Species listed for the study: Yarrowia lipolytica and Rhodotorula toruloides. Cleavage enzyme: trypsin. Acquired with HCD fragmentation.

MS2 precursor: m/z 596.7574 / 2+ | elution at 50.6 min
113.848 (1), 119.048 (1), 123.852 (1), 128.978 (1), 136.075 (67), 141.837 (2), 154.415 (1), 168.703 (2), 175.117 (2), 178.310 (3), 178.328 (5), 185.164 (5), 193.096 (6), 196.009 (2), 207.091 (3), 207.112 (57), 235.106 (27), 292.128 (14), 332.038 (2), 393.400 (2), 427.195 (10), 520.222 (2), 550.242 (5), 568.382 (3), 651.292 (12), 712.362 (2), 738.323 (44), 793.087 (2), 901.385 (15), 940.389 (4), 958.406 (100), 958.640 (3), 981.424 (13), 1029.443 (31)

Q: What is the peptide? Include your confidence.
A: YAGYSTC(+125.05)FR, 99%

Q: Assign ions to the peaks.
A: y7 (958.406), Imm-Y (136.075), a2 (207.112), y5 (738.323), y8 (1029.443), b2 (235.106), y6 (901.385), b3 (292.128), y4 (651.292), y3 (550.242), y7-H2O (940.389), y1 (175.117)

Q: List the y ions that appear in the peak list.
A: y1, y3, y4, y5, y6, y7 and y8.